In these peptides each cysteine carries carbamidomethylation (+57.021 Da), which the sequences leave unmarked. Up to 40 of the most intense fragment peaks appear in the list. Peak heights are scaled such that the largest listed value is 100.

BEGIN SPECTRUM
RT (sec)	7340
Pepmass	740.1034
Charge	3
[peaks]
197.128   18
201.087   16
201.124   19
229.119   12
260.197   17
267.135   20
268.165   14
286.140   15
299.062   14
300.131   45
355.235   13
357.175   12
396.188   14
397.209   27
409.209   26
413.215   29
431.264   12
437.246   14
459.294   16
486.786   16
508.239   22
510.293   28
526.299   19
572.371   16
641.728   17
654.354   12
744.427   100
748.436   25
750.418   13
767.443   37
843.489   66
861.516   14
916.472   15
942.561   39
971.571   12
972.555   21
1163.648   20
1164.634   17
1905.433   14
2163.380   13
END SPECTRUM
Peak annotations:
260.197 y2 +IK
459.294 y4 +AQ
744.427 y7 +GDI
843.489 y8 +V
942.561 y9 +V
300.131 b3 +NGQ
413.215 b4 +L
526.299 b5 +I
654.354 b6 +Q
767.443 b7 +L
1163.648 b11
396.188 b4-NH3
750.418 b7-NH3
197.128 internal-PV
201.087 internal-AE
201.124 internal-DI-CO
229.119 internal-DI
268.165 internal-PVA
286.140 internal-GDI
355.235 internal-QLI
357.175 internal-GDIA
397.209 internal-PVAE
510.293 internal-PVAEI
Top hit: NGQLIQLPVAEIVVGDIAQIK
Confidence: firm, 99%
PTMs: none | Formula: C100H172N26O30 | Precursor mass error: +6.8 ppm | Explained intensity: 67% | Taxon: Mus musculus | Measured neutral mass: 2217.288 Da | Stretches of unproven order: N1-Q3, P8-E11, G15-I17, A18-Q19, I20-K21

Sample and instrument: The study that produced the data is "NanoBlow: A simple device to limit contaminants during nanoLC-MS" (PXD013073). The sample comes from Mus musculus. The proteins were cleaved with trypsin. Setup: Q Exactive, HCD.